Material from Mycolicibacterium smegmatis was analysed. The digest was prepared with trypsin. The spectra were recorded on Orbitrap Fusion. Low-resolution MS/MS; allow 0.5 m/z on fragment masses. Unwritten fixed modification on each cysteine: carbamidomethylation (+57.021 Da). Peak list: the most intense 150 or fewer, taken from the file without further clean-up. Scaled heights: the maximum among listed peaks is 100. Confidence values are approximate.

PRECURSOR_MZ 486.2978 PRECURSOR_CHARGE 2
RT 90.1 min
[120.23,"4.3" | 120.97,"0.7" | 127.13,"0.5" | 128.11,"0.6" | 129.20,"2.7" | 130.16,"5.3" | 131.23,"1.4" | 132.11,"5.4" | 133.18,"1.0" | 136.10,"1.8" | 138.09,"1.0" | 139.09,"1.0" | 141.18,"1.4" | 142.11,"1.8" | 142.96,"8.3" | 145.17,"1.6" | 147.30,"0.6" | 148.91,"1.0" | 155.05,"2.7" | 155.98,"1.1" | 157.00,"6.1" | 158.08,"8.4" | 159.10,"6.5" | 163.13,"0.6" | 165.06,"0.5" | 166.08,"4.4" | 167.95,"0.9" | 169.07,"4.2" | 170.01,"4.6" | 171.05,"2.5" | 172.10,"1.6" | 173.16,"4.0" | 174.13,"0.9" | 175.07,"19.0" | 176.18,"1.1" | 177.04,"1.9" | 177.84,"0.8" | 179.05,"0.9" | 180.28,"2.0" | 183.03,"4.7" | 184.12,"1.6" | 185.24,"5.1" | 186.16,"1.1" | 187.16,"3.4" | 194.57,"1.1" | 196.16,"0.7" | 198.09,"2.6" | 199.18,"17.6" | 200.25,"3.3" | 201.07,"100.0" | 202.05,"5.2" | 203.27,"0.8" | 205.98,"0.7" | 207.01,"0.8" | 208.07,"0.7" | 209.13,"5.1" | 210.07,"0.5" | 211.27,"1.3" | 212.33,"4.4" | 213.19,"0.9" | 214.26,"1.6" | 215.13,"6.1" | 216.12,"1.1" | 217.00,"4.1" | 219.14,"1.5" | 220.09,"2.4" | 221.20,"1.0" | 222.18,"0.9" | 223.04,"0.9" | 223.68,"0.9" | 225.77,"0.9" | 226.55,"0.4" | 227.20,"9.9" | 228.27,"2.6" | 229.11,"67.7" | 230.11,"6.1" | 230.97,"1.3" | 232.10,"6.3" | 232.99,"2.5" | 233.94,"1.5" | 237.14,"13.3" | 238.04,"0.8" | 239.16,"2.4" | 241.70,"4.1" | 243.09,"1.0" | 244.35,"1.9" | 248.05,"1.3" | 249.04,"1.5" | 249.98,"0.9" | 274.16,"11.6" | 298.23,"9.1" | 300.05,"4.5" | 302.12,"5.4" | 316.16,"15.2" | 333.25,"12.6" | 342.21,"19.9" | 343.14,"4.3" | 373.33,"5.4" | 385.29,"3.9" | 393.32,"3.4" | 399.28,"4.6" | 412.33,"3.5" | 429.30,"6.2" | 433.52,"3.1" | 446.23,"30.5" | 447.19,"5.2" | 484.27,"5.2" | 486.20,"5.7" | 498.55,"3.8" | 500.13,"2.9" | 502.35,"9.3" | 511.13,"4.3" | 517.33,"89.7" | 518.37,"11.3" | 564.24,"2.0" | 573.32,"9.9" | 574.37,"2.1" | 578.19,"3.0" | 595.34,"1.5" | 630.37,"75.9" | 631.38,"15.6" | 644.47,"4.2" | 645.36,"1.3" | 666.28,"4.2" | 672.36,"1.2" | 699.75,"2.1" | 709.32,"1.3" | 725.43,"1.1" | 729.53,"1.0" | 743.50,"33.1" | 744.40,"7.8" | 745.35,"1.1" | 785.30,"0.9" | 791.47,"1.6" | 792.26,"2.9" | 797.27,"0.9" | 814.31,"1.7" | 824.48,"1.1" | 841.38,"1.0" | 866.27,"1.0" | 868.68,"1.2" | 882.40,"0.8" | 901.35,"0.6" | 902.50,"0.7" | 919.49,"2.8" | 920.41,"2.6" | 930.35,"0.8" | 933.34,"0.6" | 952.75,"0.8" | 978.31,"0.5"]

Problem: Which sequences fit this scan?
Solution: DLLLAITGR
Reliability: 99%

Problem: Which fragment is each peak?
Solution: a2+ 201.07 | y5+ 517.33 | y6+ 630.37 | b2+ 229.11 | y7+ 743.50 | y4+ 446.23 | b3+ 342.21 | y1+ 175.07 | y6+ iso1 631.38 | y3-NH3+ or y6++ 316.16 | y3+ 333.25 | y5+ iso1 518.37 | y1-NH3+ 158.08 | y7+ iso1 744.40 | y2+ 232.10 | y4+ iso1 447.19

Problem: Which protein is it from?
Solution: Mycothiol-dependent maleylpyruvate isomerase metal-binding domain-containing protein (MSMEI_0665, I7F6C2), residues 216 to 224.

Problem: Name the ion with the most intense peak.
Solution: m/z 201.07 is assigned as a2+, that is, the first 2 residues (DL), charge 1+, minus CO.